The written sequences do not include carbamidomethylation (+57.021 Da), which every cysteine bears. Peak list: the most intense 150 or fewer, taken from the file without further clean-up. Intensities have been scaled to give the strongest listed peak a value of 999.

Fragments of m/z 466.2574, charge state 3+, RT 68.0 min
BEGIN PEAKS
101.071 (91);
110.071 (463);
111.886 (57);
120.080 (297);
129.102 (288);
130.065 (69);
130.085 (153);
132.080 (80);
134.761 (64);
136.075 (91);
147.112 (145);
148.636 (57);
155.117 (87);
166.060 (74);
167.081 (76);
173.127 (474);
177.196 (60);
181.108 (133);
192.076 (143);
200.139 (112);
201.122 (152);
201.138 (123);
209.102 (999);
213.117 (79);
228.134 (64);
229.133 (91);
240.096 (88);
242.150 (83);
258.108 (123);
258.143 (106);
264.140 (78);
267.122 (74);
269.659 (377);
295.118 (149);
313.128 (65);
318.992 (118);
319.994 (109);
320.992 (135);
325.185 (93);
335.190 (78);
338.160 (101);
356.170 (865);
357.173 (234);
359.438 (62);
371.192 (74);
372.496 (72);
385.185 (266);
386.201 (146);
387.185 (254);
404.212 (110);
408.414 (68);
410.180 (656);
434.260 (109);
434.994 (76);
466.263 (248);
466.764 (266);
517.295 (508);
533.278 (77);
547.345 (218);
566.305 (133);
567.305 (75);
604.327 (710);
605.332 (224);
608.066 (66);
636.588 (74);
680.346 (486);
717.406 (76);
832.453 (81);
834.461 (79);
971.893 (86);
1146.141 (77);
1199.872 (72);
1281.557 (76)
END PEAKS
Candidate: AHFPINISLQEK
Probability correct: 0.99
Mods: none
Monoisotopic mass: 1395.7510 Da
Precursor error: -0.5 ppm
Explained intensity: 61%
Bond coverage: 8 of 11
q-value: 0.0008
Protein match: Large ribosomal subunit protein uL6 (Bma-rpl-9, A0A1U7F457)
Residues: 95-106
Species: Brugia malayi
Measured neutral mass: 1395.750 Da
Termini: one end was not made by the enzyme
Fragment ions:
- 101.07: imm Q
- 110.07: imm H
- 120.08: imm F
- 129.10: y1-H2O
- 130.09: y1-NH3
- 147.11: y1
- 173.13: internal-IS-CO
- 181.11: a2
- 200.14: internal-IN-CO
- 201.12: internal-IS
- 209.10: b2
- 228.13: internal-IN
- 240.10: internal-QE-H2O
- 242.15: internal-LQ
- 258.11: internal-QE
- 258.14: y2-H2O
- 325.19: internal-PIN
- 338.16: b3-H2O
- 356.17: b3
- 357.17: b3+i
- 371.19: internal-LQE
- 386.20: y3-H2O
- 387.19: y3-NH3
- 404.21: y3
- 517.30: y4
- 566.31: b5
- 567.31: b5+i
- 604.33: y5
- 605.33: y5+i
- 680.35: b6
- 717.41: y6

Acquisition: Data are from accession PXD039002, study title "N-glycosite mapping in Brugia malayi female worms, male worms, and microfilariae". Species of origin: Brugia malayi. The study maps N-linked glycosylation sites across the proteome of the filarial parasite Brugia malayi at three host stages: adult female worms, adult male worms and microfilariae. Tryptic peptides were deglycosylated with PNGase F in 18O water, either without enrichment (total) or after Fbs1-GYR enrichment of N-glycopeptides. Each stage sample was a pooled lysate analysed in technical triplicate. Experimental condition: material: whole worms; time: adult female; treatment: PNGase F deglycosylation in 18O water; extract: total tryptic peptides (no enrichment). Digestion of the proteins employed trypsin. Fragmentation by HCD; spectra measured on Q Exactive.